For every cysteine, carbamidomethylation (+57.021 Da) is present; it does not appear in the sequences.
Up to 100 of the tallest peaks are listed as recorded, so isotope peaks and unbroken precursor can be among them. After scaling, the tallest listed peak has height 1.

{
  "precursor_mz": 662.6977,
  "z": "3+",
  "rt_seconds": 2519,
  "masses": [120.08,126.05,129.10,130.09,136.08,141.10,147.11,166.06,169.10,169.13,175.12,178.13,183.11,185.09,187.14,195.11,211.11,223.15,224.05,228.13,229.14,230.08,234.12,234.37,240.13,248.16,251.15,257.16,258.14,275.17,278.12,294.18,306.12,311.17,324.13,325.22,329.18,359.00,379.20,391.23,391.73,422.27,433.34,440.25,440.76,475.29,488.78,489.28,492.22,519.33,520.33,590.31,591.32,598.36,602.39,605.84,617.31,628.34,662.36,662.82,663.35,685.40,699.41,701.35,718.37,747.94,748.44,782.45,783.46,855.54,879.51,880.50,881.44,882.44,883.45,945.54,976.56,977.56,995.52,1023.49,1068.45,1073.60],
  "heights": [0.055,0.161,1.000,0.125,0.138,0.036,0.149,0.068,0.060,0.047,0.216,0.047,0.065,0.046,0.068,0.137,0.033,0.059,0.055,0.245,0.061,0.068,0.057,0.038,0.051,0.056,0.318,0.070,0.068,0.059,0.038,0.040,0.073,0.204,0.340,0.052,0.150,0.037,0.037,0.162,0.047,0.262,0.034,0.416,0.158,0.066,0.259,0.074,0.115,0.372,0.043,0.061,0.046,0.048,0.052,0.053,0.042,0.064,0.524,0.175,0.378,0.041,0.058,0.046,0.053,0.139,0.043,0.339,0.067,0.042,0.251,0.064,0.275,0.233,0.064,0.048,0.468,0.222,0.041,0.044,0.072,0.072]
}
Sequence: EGHPAPPPVKPPPSPVNIR
P(correct): 99%
Not ruled out: -
PTMs: none
Calculated mass: 1985.0847 Da
Backbone bonds with an ion: 9 of 18
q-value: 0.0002
Protein: WAS/WASL-interacting protein family member 2 (Wipf2, Q6PEV3)
Order taken from the database: E1-H3, P4-A5, P7-K10, P15-I18
Explained peaks: 175.12 (y1+), 598.36 (y5+), 685.40 (y6+), 782.45 (y7+), 391.73 (y7++), 879.51 (y8+), 440.25 (y8++), 976.56 (y9+), 488.78 (y9++), 699.41 (y13++), 747.94 (y14++), 324.13 (b3+), 492.22 (b5+), 306.12 (b3-H2O+), 294.18 (PPV internal), 311.17 (PVN internal), 325.22 (PVK internal), 391.23 (PPPV internal), 422.27 (PPVK internal), 519.33 (PPPVK internal), 440.76 (y8++ isotope), 489.28 (y9++ isotope), 520.33 (PPPVK internal isotope), 748.44 (y14++ isotope), 783.46 (y7+ isotope), 977.56 (y9+ isotope)

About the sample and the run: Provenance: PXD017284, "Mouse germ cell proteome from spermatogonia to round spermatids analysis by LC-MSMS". Sample from Mus musculus. The proteins had been digested by trypsin. How were the spectra acquired? On Q Exactive HF, using HCD.